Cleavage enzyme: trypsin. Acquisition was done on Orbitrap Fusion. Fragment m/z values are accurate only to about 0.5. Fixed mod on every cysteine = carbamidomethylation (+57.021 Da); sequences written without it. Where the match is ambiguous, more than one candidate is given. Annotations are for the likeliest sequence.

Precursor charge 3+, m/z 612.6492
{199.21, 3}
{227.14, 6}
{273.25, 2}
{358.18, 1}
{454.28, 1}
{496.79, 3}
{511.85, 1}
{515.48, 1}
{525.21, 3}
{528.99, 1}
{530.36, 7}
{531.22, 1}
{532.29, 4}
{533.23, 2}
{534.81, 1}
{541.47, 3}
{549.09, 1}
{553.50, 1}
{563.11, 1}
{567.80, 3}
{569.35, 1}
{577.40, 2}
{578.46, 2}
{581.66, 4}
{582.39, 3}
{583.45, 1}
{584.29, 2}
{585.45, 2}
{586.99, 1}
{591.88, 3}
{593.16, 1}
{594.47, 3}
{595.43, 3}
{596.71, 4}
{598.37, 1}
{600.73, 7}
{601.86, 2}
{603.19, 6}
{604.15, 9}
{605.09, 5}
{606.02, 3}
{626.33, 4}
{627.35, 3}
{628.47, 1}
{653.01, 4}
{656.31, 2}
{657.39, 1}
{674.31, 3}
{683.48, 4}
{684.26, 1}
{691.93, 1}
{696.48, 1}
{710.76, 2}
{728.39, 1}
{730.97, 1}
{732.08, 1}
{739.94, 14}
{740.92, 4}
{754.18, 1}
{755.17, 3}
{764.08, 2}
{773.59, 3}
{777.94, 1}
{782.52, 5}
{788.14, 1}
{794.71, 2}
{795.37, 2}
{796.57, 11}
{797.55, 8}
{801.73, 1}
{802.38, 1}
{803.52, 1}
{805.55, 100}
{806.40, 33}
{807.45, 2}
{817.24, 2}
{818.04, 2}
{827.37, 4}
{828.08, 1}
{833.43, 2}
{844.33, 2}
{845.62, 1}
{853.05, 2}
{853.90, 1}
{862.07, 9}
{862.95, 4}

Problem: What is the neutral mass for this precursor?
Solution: (m/z − 1.00728) × 3 = 1834.926 Da.

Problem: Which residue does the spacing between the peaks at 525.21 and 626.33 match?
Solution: A residue mass of 101.05, that of threonine (T), matches the observed gap of 101.12.

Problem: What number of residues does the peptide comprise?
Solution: 17 residues long.

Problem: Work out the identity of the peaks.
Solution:
  227.14 b2
  525.21 y5
  541.47 b10++
  626.33 y6
  739.94 y14++
  764.08 b15++
  795.37 b7
  796.57 y15-H2O++
  805.55 y15++
  862.07 y16++

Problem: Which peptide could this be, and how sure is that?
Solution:
  ILMLRPADGNETAGSYK (confidence 99%)

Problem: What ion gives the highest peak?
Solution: The ion y15++ gives the peak at m/z 805.55; it corresponds to the last 15 residues (MLRPADGNETAGSYK), charge 2+.

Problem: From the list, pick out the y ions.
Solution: y5, y6, y14, y15 and y16.